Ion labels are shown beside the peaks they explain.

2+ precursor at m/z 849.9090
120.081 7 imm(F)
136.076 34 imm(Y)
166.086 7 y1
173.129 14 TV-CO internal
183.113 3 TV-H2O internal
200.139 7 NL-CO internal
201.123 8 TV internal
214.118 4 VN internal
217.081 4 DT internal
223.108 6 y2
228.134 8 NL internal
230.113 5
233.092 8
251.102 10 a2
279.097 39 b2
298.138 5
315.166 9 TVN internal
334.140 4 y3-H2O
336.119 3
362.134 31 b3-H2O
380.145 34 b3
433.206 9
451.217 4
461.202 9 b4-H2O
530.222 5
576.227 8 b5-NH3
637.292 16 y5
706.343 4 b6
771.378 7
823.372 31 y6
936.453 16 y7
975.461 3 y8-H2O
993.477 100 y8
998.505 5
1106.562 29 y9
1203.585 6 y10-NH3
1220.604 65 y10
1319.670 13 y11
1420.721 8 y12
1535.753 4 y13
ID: YDTVNLGLWREEGF [99%]
Mods: none; Chemical formula: C78H111N19O24; Calculated monoisotopic mass: 1697.8049 Da; Matched intensity: 91%; Order not fixed by the main ion series: R10-E12

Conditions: The sample was taken from Aedes aegypti aegypti. Experimental condition: material: eggshell from mature ovarian follicles; extract: 6 M guanidine hydrochloride extraction, gel band; time: 4 days after blood meal. The protease here was trypsin. Analysis was carried out on Q Exactive Plus.